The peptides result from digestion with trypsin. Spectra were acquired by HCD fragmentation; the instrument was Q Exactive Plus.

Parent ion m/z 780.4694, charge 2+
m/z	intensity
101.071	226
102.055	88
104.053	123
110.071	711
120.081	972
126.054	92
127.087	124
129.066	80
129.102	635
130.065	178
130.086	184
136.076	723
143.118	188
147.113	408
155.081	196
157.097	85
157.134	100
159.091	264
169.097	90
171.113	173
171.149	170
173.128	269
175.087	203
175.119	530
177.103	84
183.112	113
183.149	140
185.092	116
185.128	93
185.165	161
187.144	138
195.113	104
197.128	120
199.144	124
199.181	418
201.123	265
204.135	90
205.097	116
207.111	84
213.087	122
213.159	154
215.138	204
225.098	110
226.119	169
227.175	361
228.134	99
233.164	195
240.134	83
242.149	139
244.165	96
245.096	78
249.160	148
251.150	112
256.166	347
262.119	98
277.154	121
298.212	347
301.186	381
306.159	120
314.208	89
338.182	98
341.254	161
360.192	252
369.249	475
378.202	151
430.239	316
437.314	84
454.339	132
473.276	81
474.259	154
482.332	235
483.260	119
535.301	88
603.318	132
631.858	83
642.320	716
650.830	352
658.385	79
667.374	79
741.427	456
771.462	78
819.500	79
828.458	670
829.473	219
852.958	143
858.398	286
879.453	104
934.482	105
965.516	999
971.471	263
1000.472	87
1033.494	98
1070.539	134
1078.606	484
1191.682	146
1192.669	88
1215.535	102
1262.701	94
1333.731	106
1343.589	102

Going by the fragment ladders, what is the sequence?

For precursor m/z 780.4694 and charge 2+: neutral mass 1558.924 Da.

The y ladder begins at 19.018 (water plus a proton) and is read from the C-terminus:
y1 175.119: +156.101 = R
y? 741.427: +566.308 = unidentified residues
y? 828.458: +87.031 = S
y? 965.516: +137.058 = H
y? 1078.606: +113.090 = L/I
y? 1191.682: +113.076 = L/I
Whole peptide (MH+) minus the last y ion: 368.25 = unidentified residues

b ions: N-terminus first, starting mass one proton (1.007):
b2 227.175: +226.168 = tentatively L/I + L/I
b3 298.212: +71.037 = A
b4 369.249: +71.037 = A
b5 482.332: +113.083 = L/I
b? 819.500: +337.168 = unidentified residues

Together the steps give [226.168 Da]AALLHS[566.308 Da]R, with each open stretch written as its mass. Leu and Ile weigh the same, so both are written L.

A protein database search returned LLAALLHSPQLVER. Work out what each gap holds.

The gap of 226.168 is LL, calculated 226.168.
The gap of 566.308 is PQLVE, calculated 566.306.
Its calculated mass is 1558.920 Da, and the precursor gives 1558.924.

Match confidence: very strong
Peak assignments: 101.071 (immonium Q) | 102.055 (immonium E) | 110.071 (immonium H) | 175.119 (y1+) | 199.181 (a2+) | 227.175 (b2+) | 256.166 (internal LAA) | 298.212 (b3+) | 338.182 (internal LHS) | 341.254 (a4+) | 369.249 (b4+) | 454.339 (a5+) | 474.259 (y8-H2O++) | 482.332 (b5+) | 483.260 (y8++) | 631.858 (y11++) | 658.385 (y12-H2O++) | 667.374 (y12++) | 741.427 (y6+) | 771.462 (prec-H2O++) | 819.500 (b8+) | 828.458 (y7+) | 965.516 (y8+) | 1078.606 (y9+) | 1191.682 (y10+)
Probably co-isolated: LYTLVLTDPDAPSR (2+), giving 277.154 (b2+) | 378.202 (b3+) | 430.239 (y4+) | 642.320 (y6+) | 858.398 (y8+)